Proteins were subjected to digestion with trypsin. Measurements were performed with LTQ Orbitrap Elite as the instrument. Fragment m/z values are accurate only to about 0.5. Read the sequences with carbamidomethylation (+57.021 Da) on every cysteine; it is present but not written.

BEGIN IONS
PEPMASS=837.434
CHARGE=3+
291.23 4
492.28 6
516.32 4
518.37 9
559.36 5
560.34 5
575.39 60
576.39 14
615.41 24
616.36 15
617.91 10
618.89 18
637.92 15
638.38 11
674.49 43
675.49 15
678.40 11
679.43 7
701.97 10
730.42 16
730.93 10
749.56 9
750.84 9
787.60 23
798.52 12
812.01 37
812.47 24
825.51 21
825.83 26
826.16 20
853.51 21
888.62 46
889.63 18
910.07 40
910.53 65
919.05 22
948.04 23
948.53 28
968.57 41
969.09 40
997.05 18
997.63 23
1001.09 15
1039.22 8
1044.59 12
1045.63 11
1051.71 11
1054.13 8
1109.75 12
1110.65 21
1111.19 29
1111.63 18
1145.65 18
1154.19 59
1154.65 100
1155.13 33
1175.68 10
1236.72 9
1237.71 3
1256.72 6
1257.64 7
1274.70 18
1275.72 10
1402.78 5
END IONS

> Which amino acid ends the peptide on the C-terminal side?
Lysine, written K.

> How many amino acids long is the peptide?
The peptide is 24 residues long.

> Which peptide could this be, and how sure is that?
DFATDLLDRAGVQGYTIVGNLSGK (confidence 0.99)

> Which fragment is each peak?
y3 291.23, y5 518.37, y6 575.39, y6 isotope 576.39, y12 2+ 618.89, b12 2+ 637.92, y7 674.49, y7 isotope 675.49, b13 2+ 701.97, b14 2+ 730.42, y8 787.60, b15 2+ 812.01, b16-H2O 2+ 853.51, y9 888.62, y9 isotope 889.63, b17-H2O 2+ 910.07, b17 2+ 919.05, b18 2+ 968.57, b19 2+ 997.05, y10 1051.71, b20 2+ 1054.13, b21 2+ 1110.65, b22 2+ 1154.19, b11 1175.68, y12 1236.72, y12 isotope 1237.71, b12-H2O 1256.72, b12-NH3 1257.64, b12 1274.70, b12 isotope 1275.72, b13 1402.78

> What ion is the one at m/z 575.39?
For m/z 575.39, the assignment is y6: the last 6 residues (GNLSGK), charge 1+.

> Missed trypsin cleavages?
Yes: after R9 (1 in all).

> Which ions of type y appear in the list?
y3, y5, y6, y7, y8, y9, y10 and y12.

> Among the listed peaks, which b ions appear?
b11, b12, b13, b14, b15, b17, b18, b19, b20, b21 and b22.